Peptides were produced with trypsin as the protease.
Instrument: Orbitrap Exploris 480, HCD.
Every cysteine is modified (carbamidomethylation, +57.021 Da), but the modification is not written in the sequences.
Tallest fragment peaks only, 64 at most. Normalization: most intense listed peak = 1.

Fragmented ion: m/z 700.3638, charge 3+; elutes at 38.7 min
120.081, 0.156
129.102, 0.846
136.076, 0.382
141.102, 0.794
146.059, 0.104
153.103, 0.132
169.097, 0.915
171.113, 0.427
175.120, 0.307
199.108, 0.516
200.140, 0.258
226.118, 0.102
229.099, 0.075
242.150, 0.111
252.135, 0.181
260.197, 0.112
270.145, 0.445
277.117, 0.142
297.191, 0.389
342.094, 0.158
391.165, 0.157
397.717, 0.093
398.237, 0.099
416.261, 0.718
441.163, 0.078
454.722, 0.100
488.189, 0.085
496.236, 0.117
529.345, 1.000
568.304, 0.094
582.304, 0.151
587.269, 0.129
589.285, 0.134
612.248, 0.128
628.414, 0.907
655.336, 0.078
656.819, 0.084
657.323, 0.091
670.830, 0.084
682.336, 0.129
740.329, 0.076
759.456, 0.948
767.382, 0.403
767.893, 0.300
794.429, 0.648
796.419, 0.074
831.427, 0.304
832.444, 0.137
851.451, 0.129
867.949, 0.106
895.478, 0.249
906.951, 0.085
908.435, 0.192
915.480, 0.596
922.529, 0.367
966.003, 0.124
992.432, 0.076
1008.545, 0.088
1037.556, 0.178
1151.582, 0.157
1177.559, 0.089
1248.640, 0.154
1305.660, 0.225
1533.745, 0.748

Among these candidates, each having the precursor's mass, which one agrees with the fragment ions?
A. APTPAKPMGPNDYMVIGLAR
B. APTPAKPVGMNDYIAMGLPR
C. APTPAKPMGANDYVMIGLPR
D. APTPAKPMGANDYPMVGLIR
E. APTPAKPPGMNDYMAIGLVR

Selected: A, APTPAKPMGPNDYMVIGLAR.

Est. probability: 99%
Interpreted peaks:
mz,ion
136.076,imm. Y
141.102,a2
169.097,b2
171.113,IG internal
175.120,y1
199.108,PT internal
200.140,AK internal
229.099,PM internal
242.150,a3
252.135,b3-H2O
270.145,b3
297.191,PAK internal
397.717,b8^2+
398.237,TPAK internal
416.261,y4
529.345,y5
582.304,PAKPMG internal
589.285,b12^2+
612.248,PMGPND internal
628.414,y6
670.830,b13^2+
759.456,y7
767.382,y14^2+
794.429,b8
831.427,y15^2+
851.451,b9
906.951,y17-NH3^2+
915.480,y17^2+
922.529,y8
966.003,y18^2+
1037.556,y9
1151.582,y10
1177.559,b12
1248.640,y11
1305.660,y12
1533.745,y14